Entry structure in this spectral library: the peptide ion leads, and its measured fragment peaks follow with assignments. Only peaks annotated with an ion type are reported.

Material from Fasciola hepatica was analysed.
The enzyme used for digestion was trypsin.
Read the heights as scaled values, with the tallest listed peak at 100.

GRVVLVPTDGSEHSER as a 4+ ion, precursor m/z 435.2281
Mz 274.102 Int 8 = internal TDG; Mz 372.159 Int 35 = y_10+++; Mz 391.198 Int 15 = y_3; Mz 412.275 Int 23 = b_4; Mz 430.725 Int 15 = prec-H2O++++;
Mz 509.217 Int 23 = y_9++; Mz 525.355 Int 31 = b_5; Mz 528.260 Int 16 = y_4; Mz 624.428 Int 65 = b_6; Mz 744.325 Int 11 = y_6;
Mz 801.341 Int 28 = y_7; Mz 999.415 Int 8 = y_9-H2O; Mz 1017.424 Int 24 = y_9; Mz 1096.472 Int 15 = y_10-H2O; Mz 1114.463 Int 100 = y_10
Chance of being right: 0.99

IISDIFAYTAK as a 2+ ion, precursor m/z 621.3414
Mz 136.075 Int 6 = imm(Y); Mz 199.180 Int 30 = a_2; Mz 227.177 Int 26 = b_2; Mz 235.109 Int 8 = internal AY; Mz 319.194 Int 8 = y_3;
Mz 429.234 Int 6 = b_4; Mz 482.263 Int 13 = y_4; Mz 553.291 Int 8 = y_5; Mz 700.380 Int 10 = y_6; Mz 813.439 Int 18 = y_7;
Mz 928.477 Int 15 = y_8; Mz 997.495 Int 12 = y_9-H2O; Mz 1015.502 Int 100 = y_9; Mz 1128.610 Int 13 = y_10
Chance of being right: 0.99

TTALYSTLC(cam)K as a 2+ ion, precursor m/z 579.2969
Mz 130.087 Int 15 = y_1-NH3; Mz 185.091 Int 15 = b_2-H2O; Mz 203.100 Int 11 = b_2; Mz 256.127 Int 26 = b_3-H2O; Mz 274.141 Int 33 = b_3;
Mz 359.226 Int 12 = a_4; Mz 387.220 Int 22 = b_4; Mz 420.223 Int 11 = y_3; Mz 570.297 Int 29 = prec-H2O++; Mz 608.316 Int 35 = y_5;
Mz 771.377 Int 90 = y_6; Mz 884.442 Int 75 = y_7; Mz 955.500 Int 100 = y_8; Mz 1056.529 Int 7 = y_9
Chance of being right: 0.99

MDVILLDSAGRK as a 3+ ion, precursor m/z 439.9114
Mz 219.081 Int 13 = a_2; Mz 247.072 Int 64 = b_2; Mz 259.656 Int 9 = y_5++; Mz 328.186 Int 22 = internal DVI; Mz 346.144 Int 48 = b_3;
Mz 518.307 Int 30 = y_5; Mz 633.332 Int 90 = y_6; Mz 859.492 Int 47 = y_8; Mz 972.595 Int 50 = y_9; Mz 1071.655 Int 100 = y_10;
Mz 1186.693 Int 99 = y_11
Chance of being right: 0.99